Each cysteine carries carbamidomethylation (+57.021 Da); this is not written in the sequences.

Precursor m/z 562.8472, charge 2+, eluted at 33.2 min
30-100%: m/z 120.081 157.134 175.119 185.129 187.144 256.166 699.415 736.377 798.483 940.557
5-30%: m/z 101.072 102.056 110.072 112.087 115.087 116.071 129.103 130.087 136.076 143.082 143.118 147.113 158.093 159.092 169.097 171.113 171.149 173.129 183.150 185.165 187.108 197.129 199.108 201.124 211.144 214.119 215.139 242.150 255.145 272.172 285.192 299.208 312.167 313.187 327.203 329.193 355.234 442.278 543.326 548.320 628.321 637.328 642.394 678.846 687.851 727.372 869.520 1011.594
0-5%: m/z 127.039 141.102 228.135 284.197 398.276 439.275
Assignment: LAAAVGVTLGPR
Probability: 99%
Molecular formula: C50H89N15O14
Matched intensity: 67%
Neutral mass: 1123.680 Da
Order not fixed by the main ion series: none
Ions assigned: 175.119 (y1+ +R); 272.172 (y2+ +P); 329.193 (y3+ +G); 442.278 (y4+ +L); 543.326 (y5+ +T); 642.394 (y6+ +V); 699.415 (y7+ +G); 798.483 (y8+ +V); 869.520 (y9+ +A); 940.557 (y10+ +A); 1011.594 (y11+ +A); 185.129 (b2+ +LA); 256.166 (b3+ +A); 327.203 (b4+ +A); 158.093 (y1-NH3+); 255.145 (y2-NH3+); 312.167 (y3-NH3+); 313.187 (y6-NH3++); 157.134 (a2+); 299.208 (a4+); 115.087 (AA-CO internal); 143.082 (AA internal); 143.118 (AV-CO internal); 171.113 (AV internal); 173.129 (VT-CO internal); 187.144 (TL-CO internal); 197.129 (TL-H2O internal); 201.124 (VT internal); 214.119 (AAA internal); 215.139 (TL internal); 228.135 (AVG internal); 242.150 (AAV internal); 112.087 (R-NH3 immonium)

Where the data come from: The sample: material: painting ground layer (canvas). Cleavage enzyme: trypsin. The instrument in this experiment was Q Exactive HF; ions were fragmented by HCD.